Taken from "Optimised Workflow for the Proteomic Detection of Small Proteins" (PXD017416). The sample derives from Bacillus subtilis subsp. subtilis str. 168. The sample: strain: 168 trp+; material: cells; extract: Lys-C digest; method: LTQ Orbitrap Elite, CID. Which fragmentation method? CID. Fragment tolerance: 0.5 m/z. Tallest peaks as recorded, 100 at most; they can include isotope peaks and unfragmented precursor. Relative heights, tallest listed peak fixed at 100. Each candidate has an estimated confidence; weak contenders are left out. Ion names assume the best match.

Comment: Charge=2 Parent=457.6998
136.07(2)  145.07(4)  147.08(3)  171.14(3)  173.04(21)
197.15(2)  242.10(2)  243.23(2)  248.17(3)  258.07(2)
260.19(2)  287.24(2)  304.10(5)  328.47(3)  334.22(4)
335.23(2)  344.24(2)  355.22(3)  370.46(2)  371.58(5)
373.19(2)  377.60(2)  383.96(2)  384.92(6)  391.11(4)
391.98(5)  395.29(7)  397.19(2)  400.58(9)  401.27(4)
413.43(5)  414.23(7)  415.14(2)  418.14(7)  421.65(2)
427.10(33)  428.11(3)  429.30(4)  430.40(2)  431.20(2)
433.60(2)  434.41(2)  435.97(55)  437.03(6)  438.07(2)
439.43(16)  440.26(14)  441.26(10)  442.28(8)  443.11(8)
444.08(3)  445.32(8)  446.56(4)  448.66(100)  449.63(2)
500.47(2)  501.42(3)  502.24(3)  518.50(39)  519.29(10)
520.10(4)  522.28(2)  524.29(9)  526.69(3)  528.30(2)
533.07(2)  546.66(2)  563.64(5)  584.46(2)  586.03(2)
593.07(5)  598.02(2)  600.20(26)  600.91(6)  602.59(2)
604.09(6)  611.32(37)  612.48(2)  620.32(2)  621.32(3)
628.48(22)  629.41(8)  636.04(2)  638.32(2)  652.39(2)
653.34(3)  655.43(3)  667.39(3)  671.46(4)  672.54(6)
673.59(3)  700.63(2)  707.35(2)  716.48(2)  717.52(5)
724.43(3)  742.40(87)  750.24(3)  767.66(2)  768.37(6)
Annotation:
| m/z | ion |
|---|---|
| 145.07 | a1 |
| 147.08 | y1 |
| 173.04 | b1 |
| 248.17 | y2 |
| 304.10 | b2 |
| 373.19 | b3-H2O |
| 391.11 | b3 |
| 395.29 | y3 |
| 448.66 | p-H2O^2 |
| 502.24 | b4-H2O |
| 524.29 | y4 |
| 611.32 | y5 |
| 612.48 | y5 13C |
| 742.40 | y6 |
| 768.37 | b6 |
Rank 1: (carb)-EMSEFTK
Posterior probability: 0.85
PTMs: carbamylation on the N-terminus
Molecular formula: C38H59N9O15S
Mass error: -0.1 ppm
Bond coverage: 6 of 6
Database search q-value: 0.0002
Measured neutral mass: 913.385 Da
Order not shown by the fragments: none